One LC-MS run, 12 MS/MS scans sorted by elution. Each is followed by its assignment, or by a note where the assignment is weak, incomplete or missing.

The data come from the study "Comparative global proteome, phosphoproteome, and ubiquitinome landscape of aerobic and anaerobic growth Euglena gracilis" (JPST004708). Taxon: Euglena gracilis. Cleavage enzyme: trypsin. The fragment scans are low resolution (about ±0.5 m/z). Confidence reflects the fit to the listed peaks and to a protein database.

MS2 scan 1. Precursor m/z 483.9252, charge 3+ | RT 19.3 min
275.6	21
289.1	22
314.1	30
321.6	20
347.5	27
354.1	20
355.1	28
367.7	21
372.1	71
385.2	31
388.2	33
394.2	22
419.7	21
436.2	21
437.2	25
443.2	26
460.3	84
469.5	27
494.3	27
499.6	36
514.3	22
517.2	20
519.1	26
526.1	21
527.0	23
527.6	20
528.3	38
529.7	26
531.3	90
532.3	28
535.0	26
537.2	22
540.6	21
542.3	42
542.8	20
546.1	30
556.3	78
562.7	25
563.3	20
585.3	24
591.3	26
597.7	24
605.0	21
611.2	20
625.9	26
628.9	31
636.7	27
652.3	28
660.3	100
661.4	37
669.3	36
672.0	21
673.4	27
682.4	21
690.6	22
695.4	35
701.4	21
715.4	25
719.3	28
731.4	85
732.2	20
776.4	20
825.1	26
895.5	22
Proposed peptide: IEELAYAEAAK[GG]K (95%)
Explained intensity: 37%; Observed mass: 1448.754 Da
Fragment matches:
| m/z | ion |
|---|---|
| 460.3 | y3+ |
| 531.3 | y4+ |
| 660.3 | y5+ |
| 731.4 | y6+ |
| 669.3 | y11++ |
| 372.1 | b3+ |
| 556.3 | b5+ |
| 719.3 | b6+ |
| 652.3 | b11++ |
| 514.3 | y4-NH3+ |
| 354.1 | b3-H2O+ |
| 532.3 | y4+ isotope |
| 661.4 | y5+ isotope |
| 732.2 | y6+ isotope |

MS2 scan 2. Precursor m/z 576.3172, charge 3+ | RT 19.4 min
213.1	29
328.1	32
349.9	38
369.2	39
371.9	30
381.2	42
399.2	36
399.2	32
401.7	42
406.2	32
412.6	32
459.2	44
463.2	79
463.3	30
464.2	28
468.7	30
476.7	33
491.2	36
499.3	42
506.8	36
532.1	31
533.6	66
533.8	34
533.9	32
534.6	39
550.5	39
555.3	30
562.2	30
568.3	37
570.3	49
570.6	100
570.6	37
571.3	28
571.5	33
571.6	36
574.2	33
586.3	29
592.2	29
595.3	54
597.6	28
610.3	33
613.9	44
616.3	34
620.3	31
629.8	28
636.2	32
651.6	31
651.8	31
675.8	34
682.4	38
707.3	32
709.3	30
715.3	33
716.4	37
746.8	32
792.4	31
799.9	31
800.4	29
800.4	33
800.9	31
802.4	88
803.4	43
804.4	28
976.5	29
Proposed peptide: KPAAGAVSKDPFSPLNK (90%)
Explained intensity: 24%; Observed mass: 1725.930 Da
Fragment matches:
| m/z | ion |
|---|---|
| 802.4 | y7+ |
| 459.2 | y8++ |
| 616.3 | y11++ |
| 651.8 | y12++ |
| 800.4 | y16++ |
| 213.1 | b5++ |
| 595.3 | b7+ |
| 682.4 | b8+ |
| 463.2 | b10++ |
| 570.6 | prec-H2O+++ |
| 803.4 | y7+ isotope |

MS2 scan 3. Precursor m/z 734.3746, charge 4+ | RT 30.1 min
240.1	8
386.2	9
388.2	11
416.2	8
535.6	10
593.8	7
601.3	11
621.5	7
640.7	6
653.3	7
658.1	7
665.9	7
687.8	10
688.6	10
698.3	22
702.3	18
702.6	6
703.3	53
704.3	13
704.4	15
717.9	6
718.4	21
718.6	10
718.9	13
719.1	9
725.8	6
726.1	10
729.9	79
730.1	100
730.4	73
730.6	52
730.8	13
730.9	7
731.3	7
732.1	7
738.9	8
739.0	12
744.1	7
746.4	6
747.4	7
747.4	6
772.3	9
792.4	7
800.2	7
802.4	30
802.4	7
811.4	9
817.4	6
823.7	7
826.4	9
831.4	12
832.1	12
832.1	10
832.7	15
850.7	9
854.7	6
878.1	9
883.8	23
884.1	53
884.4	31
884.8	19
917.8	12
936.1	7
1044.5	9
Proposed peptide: EGVGVEKGLM[Oxidation]TTIHAYTATQKTVDGPSK (90%)
Explained intensity: 34%; Observed mass: 2933.469 Da
Fragment matches:
| m/z | ion |
|---|---|
| 388.2 | y4+ |
| 703.3 | y7+ |
| 831.4 | y8+ |
| 416.2 | y8++ |
| 698.3 | y13++ |
| 802.4 | y15++ |
| 535.6 | y15+++ |
| 832.1 | y23+++ |
| 884.1 | y25+++ |
| 702.3 | b20+++ |
| 726.1 | b14-H2O++ |
| 730.1 | prec-H2O++++ |
| 704.3 | y7+ isotope |

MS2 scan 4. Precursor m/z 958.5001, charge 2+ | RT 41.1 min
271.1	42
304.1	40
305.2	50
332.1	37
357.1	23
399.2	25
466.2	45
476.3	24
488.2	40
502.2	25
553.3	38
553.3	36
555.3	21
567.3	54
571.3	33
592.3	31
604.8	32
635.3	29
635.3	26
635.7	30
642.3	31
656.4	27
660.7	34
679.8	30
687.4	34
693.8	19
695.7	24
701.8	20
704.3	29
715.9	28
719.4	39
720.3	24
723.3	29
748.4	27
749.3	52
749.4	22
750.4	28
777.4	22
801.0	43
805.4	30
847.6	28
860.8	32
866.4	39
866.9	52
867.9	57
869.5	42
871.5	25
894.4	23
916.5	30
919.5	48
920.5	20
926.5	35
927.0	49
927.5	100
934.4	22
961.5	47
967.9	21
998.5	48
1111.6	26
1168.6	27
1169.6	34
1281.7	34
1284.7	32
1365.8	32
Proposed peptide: LAMTAM[Oxidation]LGLEVQSHITGK (50%); alternatively LAMTAM[Oxidation]LGLEVQSHLTGK (50%)
The I/L forms fit the peaks equally well.
Observed mass: 1914.986 Da
Fragment matches under the best match:
| m/z | ion |
|---|---|
| 305.2 | y3+ |
| 555.3 | y5+ |
| 642.3 | y6+ |
| 869.5 | y8+ |
| 998.5 | y9+ |
| 1111.6 | y10+ |
| 1168.6 | y11+ |
| 1281.7 | y12+ |
| 801.0 | y15++ |
| 866.9 | y16++ |
| 488.2 | b5+ |
| 635.3 | b6+ |
| 748.4 | b7+ |
| 805.4 | b8+ |
| 399.2 | b4-H2O+ |
| 777.4 | a8+ |

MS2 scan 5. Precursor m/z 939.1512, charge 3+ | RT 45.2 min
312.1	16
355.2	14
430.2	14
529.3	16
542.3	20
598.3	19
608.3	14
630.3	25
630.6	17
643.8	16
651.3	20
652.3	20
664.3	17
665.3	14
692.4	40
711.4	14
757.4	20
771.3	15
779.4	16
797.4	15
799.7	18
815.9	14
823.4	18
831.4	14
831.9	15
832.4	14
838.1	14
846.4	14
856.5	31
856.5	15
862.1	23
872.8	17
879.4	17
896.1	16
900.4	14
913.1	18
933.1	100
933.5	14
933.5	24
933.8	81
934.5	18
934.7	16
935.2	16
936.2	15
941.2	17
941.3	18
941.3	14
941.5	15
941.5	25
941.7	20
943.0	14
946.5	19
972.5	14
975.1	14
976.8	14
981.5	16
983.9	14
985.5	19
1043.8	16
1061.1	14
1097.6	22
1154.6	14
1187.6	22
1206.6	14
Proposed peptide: EAEIKNGRLAMIGMFGLEVQSHVTGK (90%)
Explained intensity: 18%; Observed mass: 2814.432 Da
Fragment matches:
| m/z | ion |
|---|---|
| 1097.6 | y10+ |
| 1154.6 | y11+ |
| 831.4 | b15++ |
| 1206.6 | b22++ |
| 312.1 | b3-H2O+ |
| 692.4 | b13++ or y19+++ |
| 933.1 | prec-H2O+++ |

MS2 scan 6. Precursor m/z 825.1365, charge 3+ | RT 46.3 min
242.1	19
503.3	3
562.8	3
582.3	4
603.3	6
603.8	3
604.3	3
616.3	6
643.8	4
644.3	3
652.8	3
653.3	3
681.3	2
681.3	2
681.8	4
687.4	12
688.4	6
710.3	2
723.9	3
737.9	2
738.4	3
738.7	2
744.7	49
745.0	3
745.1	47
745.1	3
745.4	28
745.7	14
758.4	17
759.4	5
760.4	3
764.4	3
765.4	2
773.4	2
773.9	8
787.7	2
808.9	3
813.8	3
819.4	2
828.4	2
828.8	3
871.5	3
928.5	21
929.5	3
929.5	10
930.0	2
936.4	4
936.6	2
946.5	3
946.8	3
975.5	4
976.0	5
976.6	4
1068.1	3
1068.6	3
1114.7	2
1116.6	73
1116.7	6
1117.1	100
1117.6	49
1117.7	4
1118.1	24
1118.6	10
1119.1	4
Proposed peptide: LQPGQSVLIHAGASSVGIAAIQLSR (99%)
Explained intensity: 41%; Observed mass: 2472.388 Da
Fragment matches:
| m/z | ion |
|---|---|
| 503.3 | y4+ |
| 616.3 | y5+ |
| 687.4 | y6+ |
| 758.4 | y7+ |
| 871.5 | y8+ |
| 928.5 | y9+ |
| 1114.7 | y11+ |
| 975.5 | y20++ |
| 1068.1 | y22++ |
| 1117.1 | y23++ |
| 744.7 | y23+++ |
| 242.1 | b2+ |
| 710.3 | b7+ |
| 936.4 | b9+ |
| 723.9 | b15++ |
| 773.4 | b16++ |
| 688.4 | y6+ isotope |
| 759.4 | y7+ isotope |

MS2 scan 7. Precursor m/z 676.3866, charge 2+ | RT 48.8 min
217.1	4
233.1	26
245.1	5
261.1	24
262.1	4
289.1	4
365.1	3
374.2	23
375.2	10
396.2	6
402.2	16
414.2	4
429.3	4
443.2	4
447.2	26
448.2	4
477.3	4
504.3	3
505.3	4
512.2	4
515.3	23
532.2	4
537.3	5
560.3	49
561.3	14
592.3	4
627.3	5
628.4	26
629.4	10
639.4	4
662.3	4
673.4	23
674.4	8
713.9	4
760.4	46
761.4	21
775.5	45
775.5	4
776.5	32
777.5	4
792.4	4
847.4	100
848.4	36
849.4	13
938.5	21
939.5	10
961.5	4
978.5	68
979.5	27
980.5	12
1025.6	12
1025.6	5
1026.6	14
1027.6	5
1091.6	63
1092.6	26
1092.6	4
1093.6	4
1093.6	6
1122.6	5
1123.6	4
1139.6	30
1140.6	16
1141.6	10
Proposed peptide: VLNSYFILLNR (99%)
Explained intensity: 29%; Observed mass: 1350.759 Da
Fragment matches:
| m/z | ion |
|---|---|
| 289.1 | y2+ |
| 402.2 | y3+ |
| 515.3 | y4+ |
| 628.4 | y5+ |
| 775.5 | y6+ |
| 938.5 | y7+ |
| 1025.6 | y8+ |
| 1139.6 | y9+ |
| 414.2 | b4+ |
| 1122.6 | y9-NH3+ |
| 396.2 | b4-H2O+ |
| 560.3 | b5-NH3+ |
| 561.3 | b5-NH3+ isotope |
| 629.4 | y5+ isotope |
| 939.5 | y7+ isotope |
| 1123.6 | y9-NH3+ isotope |
| 1140.6 | y9+ isotope |

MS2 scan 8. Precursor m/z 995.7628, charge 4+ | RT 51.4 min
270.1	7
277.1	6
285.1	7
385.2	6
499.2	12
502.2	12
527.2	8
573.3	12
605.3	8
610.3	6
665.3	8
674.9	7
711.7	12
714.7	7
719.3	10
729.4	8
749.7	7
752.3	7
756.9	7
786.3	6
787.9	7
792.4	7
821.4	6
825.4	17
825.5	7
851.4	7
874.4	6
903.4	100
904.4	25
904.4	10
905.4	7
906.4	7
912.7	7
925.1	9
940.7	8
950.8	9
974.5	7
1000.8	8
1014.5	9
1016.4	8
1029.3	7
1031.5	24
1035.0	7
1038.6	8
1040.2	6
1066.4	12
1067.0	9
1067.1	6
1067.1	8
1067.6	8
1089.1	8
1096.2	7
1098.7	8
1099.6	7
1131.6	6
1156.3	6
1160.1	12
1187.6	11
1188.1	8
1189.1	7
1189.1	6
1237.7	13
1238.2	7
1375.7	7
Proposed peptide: STAASVGTIAFKVAKVNAETGEIAGVFESIQPSDTDLGAK (90%)
Explained intensity: 38%; Observed mass: 3979.022 Da
Fragment matches:
| m/z | ion |
|---|---|
| 719.3 | y7+ |
| 903.4 | y9+ |
| 1031.5 | y10+ |
| 1067.0 | b22++ |
| 1187.6 | b25++ |
| 1237.7 | b26++ |
| 825.4 | b26+++ |
| 1160.1 | b35+++ |
| 1014.5 | y10-NH3+ |
| 499.2 | b6-H2O+ |
| 904.4 | y9+ isotope |

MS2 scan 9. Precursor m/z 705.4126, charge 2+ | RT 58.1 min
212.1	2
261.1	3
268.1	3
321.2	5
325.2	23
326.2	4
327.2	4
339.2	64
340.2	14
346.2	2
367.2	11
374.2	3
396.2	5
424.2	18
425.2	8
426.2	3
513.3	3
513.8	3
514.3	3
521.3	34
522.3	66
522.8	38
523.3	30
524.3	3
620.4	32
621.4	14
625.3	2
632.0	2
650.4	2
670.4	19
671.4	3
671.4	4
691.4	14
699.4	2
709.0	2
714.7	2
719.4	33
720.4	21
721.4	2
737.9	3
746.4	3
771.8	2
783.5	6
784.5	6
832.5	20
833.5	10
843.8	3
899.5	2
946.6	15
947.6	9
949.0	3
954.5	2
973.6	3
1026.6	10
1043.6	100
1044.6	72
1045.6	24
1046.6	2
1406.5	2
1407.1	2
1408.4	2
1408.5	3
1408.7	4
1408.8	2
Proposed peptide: [Gln->pyro-Glu]-QVGVPNIVVFLNK (99%)
Explained intensity: 63%; Observed mass: 1408.811 Da
Fragment matches:
| m/z | ion |
|---|---|
| 261.1 | y2+ |
| 374.2 | y3+ |
| 521.3 | y4+ |
| 620.4 | y5+ |
| 719.4 | y6+ |
| 832.5 | y7+ |
| 946.6 | y8+ |
| 1043.6 | y9+ |
| 522.3 | y9++ |
| 268.1 | b3+ |
| 367.2 | b4+ |
| 691.4 | b7+ |
| 1026.6 | y9-NH3+ |
| 339.2 | a4+ |
| 621.4 | y5+ isotope |
| 833.5 | y7+ isotope |
| 947.6 | y8+ isotope |
| 1044.6 | y9+ isotope |

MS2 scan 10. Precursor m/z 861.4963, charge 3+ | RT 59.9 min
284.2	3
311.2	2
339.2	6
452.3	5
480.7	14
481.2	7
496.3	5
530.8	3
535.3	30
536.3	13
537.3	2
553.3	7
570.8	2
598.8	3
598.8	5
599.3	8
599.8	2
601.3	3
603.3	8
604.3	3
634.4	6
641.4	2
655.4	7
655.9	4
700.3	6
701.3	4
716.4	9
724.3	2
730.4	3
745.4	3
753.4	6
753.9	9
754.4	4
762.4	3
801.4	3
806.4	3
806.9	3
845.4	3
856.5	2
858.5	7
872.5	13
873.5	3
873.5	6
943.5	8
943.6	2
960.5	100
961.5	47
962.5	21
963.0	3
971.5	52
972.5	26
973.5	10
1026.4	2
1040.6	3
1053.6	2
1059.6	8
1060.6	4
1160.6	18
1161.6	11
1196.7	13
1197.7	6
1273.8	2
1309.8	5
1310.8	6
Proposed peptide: LLGVLSM[Oxidation]AAVPAGLITVPFIENVNK (99%)
Explained intensity: 69%; Observed mass: 2581.467 Da
Fragment matches:
| m/z | ion |
|---|---|
| 603.3 | y5+ |
| 716.4 | y6+ |
| 960.5 | y8+ |
| 480.7 | y8++ |
| 1059.6 | y9+ |
| 1160.6 | y10+ |
| 1273.8 | y11+ |
| 806.4 | y15++ |
| 284.2 | b3+ |
| 496.3 | b5+ |
| 730.4 | b7+ |
| 801.4 | b8+ |
| 872.5 | b9+ |
| 971.5 | b10+ |
| 535.3 | b11++ |
| 1196.7 | b13+ |
| 599.3 | b13++ |
| 1309.8 | b14+ |
| 655.4 | b14++ |
| 762.4 | b16++ |
| 845.4 | y7-H2O+ |
| 753.4 | b16-H2O++ |
| 1040.6 | a11+ |
| 604.3 | y5+ isotope |
| 873.5 | b9+ isotope |
| 961.5 | y8+ isotope |
| 972.5 | b10+ isotope |
| 1060.6 | y9+ isotope |
| 1197.7 | b13+ isotope |

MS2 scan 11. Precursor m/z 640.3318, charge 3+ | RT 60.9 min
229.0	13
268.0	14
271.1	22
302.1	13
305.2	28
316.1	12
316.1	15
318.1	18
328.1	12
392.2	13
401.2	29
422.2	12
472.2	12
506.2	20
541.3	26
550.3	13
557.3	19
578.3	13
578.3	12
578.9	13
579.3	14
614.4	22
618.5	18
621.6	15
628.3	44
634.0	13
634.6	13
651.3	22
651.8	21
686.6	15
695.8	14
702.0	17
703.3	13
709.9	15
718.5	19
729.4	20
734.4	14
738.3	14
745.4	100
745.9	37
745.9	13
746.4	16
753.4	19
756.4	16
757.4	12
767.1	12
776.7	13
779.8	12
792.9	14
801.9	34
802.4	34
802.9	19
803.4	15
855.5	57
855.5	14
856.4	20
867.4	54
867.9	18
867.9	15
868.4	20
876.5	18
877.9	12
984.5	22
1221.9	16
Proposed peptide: LAMIGMFGLEVQSHVTGK as its M+1 isotope (75%); alternatively LAMNGMFGLEVQSHVTGK (15%)
The evidence is split between these peptides.
Observed mass: 1917.974 Da (M+1 peak)
Fragment matches under the best match:
| m/z | ion |
|---|---|
| 305.2 | y3+ |
| 541.3 | y5+ |
| 271.1 | y5++ |
| 628.3 | y6+ |
| 756.4 | y7+ |
| 855.5 | y8+ |
| 984.5 | y9+ |
| 578.3 | y11++ |
| 651.3 | y12++ |
| 745.4 | y14++ |
| 801.9 | y15++ |
| 867.4 | y16++ |
| 578.9 | y16+++ |
| 316.1 | b3+ |
| 738.3 | y7-H2O+ |
| 401.2 | a4+ |

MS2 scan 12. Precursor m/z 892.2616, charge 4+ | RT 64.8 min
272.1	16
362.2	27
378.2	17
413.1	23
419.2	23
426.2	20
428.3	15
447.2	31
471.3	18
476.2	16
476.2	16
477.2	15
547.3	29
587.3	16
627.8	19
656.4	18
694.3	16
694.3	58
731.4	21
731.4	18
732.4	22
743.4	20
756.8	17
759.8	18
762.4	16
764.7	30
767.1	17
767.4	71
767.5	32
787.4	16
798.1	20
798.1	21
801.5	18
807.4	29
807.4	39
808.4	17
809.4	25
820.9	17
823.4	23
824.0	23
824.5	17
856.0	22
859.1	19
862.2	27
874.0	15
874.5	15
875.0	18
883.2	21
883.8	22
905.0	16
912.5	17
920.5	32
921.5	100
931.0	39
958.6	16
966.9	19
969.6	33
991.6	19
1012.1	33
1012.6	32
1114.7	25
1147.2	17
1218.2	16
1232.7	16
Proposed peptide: IRGTLLLSLAFM[Oxidation]EALTIYGLVVALAIIFANPFV (99%)
Explained intensity: 38%; Observed mass: 3565.017 Da
Fragment matches:
| m/z | ion |
|---|---|
| 362.2 | y3+ |
| 476.2 | y4+ |
| 547.3 | y5+ |
| 694.3 | y6+ |
| 807.4 | y7+ |
| 920.5 | y8+ |
| 991.6 | y9+ |
| 428.3 | b4+ |
| 767.4 | b7+ |
| 731.4 | b13++ |
| 767.1 | b14++ |
| 823.4 | b15++ |
| 874.0 | b16++ |
| 931.0 | b17++ |
| 1012.1 | b18++ |
| 1147.2 | b21++ |
| 921.5 | b17-H2O++ |
| 808.4 | y7+ isotope |